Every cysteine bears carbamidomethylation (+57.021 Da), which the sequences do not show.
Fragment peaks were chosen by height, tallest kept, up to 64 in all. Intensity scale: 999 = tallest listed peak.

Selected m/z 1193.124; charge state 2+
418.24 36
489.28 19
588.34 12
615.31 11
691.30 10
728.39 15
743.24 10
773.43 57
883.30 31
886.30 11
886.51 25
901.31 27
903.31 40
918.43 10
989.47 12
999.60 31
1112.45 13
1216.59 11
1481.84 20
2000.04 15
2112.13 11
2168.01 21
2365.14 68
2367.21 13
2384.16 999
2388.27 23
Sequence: NSAITGAITGGLLGGLAGGLASDENR - 90%
Chemical formula: C99H169N31O37; Calculated mass: 2384.2296 Da; Explained intensity: 5%; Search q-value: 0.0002; Observed mass: 2384.233 Da; Order taken from the database: N1-I4, T5-A7, T9-L13, G14-L16, G18-L20, A21-R26
Marked peaks: b7 = 615.31 | y6 = 691.30 | b8 = 728.39 | y9 = 918.43 | y10 = 989.47 | y13 = 1216.59 | y22 = 2000.04

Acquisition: Digestion: trypsin. Run on timsTOF HT.